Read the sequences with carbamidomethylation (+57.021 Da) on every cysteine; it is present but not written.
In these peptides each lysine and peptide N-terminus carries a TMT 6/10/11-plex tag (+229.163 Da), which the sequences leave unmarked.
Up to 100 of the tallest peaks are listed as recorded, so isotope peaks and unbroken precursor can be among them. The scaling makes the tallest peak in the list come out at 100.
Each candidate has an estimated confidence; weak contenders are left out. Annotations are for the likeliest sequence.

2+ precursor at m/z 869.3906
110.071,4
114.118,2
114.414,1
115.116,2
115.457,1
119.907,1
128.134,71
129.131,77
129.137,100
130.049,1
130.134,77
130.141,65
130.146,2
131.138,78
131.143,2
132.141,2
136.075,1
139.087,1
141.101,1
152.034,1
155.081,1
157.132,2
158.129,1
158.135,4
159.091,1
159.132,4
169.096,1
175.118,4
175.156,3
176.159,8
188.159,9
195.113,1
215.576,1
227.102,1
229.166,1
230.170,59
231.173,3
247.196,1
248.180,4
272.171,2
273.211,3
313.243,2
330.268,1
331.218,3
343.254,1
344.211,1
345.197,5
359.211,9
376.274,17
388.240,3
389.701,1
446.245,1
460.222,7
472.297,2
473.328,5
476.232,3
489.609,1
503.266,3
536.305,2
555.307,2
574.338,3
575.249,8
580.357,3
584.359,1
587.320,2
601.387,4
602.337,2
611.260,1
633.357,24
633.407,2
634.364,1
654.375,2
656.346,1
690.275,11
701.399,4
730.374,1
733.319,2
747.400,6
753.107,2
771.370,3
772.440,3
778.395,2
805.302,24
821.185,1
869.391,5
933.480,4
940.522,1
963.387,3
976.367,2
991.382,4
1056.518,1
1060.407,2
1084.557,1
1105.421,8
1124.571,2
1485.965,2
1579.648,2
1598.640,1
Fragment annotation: y1 (376.274); y2 (536.305); y3 (633.357); y4 (747.400); y5 (933.480); b1 (345.197); b2 (460.222); b3 (575.249); b4 (690.275); b5 (805.302); b6 (991.382); b7 (1105.421); y4-NH3 (730.374); a6 (963.387); parent 2+ (869.391); imm(W) (159.091); tag ion (230.170); tag reporter (128.134); tag reporter (129.131); tag reporter (129.137); tag reporter (130.134); tag reporter (130.141); tag reporter (130.146); tag reporter (131.138); tag reporter (131.143); tag reporter iso1 (132.141); tag ion iso1 (231.173); y3 iso1 (634.364)
First choice: DDDDDWNPCK (prob. 0.99)
Formula: C67[13C]8H110N16[15N]2O27S; Theoretical neutral mass: 1736.7718 Da; Matched intensity: 80%; Bond coverage: 9 of 9; Taxon: Homo sapiens; Observed mass: 1736.767 Da

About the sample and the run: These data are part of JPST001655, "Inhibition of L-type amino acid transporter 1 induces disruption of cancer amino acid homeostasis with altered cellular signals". The sample material stems from Homo sapiens. The sample: material: biliary tract cancer cells; strain: KKU-055; time: 30 min; extract: Fe(III)-IMAC phosphopeptide enrichment. Peptides were produced with trypsin as the protease. Acquisition was done on Q Exactive.